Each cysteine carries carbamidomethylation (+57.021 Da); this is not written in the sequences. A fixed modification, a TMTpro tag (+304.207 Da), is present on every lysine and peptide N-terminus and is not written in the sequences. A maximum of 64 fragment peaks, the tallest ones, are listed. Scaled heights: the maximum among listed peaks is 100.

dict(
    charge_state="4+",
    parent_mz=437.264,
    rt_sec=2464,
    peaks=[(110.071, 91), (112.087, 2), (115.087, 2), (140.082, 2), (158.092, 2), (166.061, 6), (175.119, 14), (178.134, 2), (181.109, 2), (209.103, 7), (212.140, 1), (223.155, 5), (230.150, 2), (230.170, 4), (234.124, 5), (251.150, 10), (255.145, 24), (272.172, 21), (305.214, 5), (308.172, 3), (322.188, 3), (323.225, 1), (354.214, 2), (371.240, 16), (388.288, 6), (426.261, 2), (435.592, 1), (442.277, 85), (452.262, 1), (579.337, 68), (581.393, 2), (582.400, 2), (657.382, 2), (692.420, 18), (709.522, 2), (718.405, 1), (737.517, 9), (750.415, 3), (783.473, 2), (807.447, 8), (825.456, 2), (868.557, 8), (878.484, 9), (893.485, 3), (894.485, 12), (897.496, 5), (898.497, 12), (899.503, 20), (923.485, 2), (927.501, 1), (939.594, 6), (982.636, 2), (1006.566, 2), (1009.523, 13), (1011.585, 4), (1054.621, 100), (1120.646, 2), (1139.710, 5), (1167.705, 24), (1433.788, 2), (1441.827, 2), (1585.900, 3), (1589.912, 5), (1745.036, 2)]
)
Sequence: KMADLHAVPR
Probability correct: 0.99
Modifications: only the fixed ones | Bond coverage: 9 of 9 | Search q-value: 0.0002 | From protein: Dihydropyrimidinase-related protein 3 (Dpysl3, Q62952) | Protein's organism: Rattus norvegicus | Neutral mass: 1745.027 Da | Stretches of unproven order: none
Peaks accounted for:
1054.62	b4
110.07	imm(H)
442.28	y4
579.34	y5
1167.71	b5
255.15	y2-17
272.17	y2
692.42	y6
371.24	y3
175.12	y1
1009.52	y9
251.15	int. LH
737.52	b1
878.48	y8
807.45	y7
868.56	b2
209.10	int. HA
939.59	b3
1139.71	a5
305.21	whole tag
223.16	int. LH-28
308.17	int. HAV
322.19	int. LHA
158.09	y1-17
181.11	int. HA-28
112.09	imm(R-17)
709.52	a1
354.21	y3-17
435.59	b6^3

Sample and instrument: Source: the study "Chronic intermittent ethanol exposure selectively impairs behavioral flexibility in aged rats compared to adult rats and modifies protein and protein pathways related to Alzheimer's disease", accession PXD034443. Taxonomy: Rattus norvegicus. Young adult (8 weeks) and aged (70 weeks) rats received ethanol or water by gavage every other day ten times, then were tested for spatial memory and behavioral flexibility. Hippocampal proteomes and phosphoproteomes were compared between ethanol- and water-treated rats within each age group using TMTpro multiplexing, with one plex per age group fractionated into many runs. Sample details: material: hippocampus; time: young adult (8 weeks old at start); tmt mix: ethanol gavage and water gavage rats; fraction: 12. Proteolysis was carried out with trypsin. Instrument = Q Exactive HF.